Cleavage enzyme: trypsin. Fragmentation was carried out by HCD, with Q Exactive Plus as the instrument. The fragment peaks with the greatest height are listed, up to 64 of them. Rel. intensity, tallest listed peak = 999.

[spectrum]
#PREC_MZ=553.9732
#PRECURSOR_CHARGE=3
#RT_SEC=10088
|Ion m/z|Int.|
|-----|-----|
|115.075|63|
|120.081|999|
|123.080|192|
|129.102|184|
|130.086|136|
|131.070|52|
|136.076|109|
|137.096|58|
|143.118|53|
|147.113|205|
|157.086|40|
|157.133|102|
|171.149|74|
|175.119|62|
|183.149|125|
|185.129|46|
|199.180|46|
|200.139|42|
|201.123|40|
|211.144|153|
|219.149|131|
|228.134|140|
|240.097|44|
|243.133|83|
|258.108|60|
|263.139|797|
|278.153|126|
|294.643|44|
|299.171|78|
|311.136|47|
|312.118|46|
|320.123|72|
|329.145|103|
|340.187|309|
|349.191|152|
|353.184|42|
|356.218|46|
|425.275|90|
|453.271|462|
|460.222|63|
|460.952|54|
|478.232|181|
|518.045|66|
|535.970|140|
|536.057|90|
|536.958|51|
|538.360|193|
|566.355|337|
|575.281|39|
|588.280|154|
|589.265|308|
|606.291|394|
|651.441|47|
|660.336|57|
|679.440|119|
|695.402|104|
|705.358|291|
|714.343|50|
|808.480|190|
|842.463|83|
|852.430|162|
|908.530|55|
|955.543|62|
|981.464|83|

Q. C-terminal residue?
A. Lysine, symbol K.

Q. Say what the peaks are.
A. 120.081 is F immonium, 129.102 is y1-18, 130.086 is y1-17, 147.113 is y1, 183.149 is a2, 200.139 is int VQ-28, 211.144 is b2, 228.134 is int VQ, 240.097 is int QE-18, 243.133 is int LE, 258.108 is int QE, 278.153 is y2, 294.643 is y5-18(2+), 311.136 is int QEA-18, 329.145 is int QEA, 340.187 is int PLE, 349.191 is y3, 353.184 is y6(2+), 356.218 is int LEI, 425.275 is a4, 453.271 is b4, 460.222 is y4-18, 478.232 is y4, 538.360 is a5, 566.355 is b5, 588.280 is y5-18, 589.265 is y5-17, 606.291 is y5, 651.441 is a6, 660.336 is y11-17(2+), 679.440 is b6, 695.402 is int PLEILE, 705.358 is y6, 808.480 is b7, 852.430 is y7, 955.543 is b8, 981.464 is y8

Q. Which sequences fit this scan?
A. LPLEILEFVQEAMK
P(correct): 0.99

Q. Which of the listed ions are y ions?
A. y1, y2, y3, y4, y5, y6, y7 and y8.

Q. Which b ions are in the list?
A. b2, b4, b5, b6, b7 and b8.

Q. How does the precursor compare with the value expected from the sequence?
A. The m/z should be 553.9724 in theory, so the error is +1.5 ppm.